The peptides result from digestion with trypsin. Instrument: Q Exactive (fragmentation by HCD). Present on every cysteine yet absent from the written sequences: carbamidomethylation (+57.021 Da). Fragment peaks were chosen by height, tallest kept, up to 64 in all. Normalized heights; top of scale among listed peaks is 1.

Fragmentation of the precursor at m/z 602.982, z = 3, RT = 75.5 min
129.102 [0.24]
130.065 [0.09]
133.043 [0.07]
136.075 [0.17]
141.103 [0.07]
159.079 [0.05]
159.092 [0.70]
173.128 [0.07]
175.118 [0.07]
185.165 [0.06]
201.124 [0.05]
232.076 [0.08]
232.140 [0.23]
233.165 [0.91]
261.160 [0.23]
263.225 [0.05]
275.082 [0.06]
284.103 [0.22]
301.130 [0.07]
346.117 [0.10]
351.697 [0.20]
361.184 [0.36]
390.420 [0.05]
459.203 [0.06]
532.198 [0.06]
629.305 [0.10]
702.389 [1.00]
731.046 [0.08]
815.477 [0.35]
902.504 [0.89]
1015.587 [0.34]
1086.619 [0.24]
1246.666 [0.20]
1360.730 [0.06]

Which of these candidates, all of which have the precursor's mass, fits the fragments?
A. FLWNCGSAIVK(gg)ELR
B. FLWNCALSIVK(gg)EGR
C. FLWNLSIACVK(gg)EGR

B fits best.

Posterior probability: 0.99
Peak assignments: 175.118 is y1 +R; 232.140 is y2 +G; 361.184 is y3 +E; 702.389 is y5 +VK(gg); 351.697 is y5++; 815.477 is y6 +I; 902.504 is y7 +S; 1015.587 is y8 +L; 1086.619 is y9 +A; 1246.666 is y10 +C; 261.160 is b2 +FL; 233.165 is a2; 173.128 is int. LS-CO; 201.124 is int. LS; 232.076 is int. CA; 275.082 is int. NC; 301.130 is int. WN; 346.117 is int. NCA; 459.203 is int. NCAL; 532.198 is int. WNCA; 133.043 is immonium C(cam); 159.092 is immonium W